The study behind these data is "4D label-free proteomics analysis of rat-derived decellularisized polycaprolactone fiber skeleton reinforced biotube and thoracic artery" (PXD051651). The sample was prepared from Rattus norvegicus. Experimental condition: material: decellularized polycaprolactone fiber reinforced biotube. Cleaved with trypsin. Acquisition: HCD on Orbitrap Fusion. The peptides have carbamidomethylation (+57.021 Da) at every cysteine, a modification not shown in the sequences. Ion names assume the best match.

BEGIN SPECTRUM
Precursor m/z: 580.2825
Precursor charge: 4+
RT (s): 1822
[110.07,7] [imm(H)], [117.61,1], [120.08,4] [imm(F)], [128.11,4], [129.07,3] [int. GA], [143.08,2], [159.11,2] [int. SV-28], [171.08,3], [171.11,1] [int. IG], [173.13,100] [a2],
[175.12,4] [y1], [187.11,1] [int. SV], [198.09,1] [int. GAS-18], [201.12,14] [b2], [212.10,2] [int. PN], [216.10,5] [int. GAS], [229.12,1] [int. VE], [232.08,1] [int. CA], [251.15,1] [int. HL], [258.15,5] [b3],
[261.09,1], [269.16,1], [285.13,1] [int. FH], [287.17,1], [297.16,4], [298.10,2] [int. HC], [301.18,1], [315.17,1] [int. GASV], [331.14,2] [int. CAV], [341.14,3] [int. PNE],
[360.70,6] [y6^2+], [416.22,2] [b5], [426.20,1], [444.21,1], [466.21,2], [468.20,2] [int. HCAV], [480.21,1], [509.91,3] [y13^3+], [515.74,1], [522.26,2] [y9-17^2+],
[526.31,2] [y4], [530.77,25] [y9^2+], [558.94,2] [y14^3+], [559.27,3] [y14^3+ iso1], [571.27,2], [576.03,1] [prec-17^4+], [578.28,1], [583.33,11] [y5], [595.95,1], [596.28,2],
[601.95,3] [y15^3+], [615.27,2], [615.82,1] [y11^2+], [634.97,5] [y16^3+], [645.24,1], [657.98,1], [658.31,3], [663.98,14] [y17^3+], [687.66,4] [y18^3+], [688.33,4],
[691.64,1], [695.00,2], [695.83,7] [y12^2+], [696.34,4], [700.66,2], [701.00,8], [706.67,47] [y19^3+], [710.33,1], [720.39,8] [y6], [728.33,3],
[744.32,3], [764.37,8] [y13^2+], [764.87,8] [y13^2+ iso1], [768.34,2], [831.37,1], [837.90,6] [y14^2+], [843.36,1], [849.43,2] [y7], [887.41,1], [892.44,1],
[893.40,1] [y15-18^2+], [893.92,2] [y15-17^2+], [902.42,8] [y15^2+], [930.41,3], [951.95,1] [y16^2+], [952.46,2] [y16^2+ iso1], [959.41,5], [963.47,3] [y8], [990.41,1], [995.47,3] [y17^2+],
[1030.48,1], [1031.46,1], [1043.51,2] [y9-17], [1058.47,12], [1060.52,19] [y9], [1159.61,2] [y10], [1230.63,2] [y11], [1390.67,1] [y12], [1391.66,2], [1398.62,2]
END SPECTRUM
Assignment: SIGASVEFHCAVPNEHGTHLR
Certainty: 0.99
Elemental formula: C99H152N32O31S | Theoretical neutral mass: 2317.1022 Da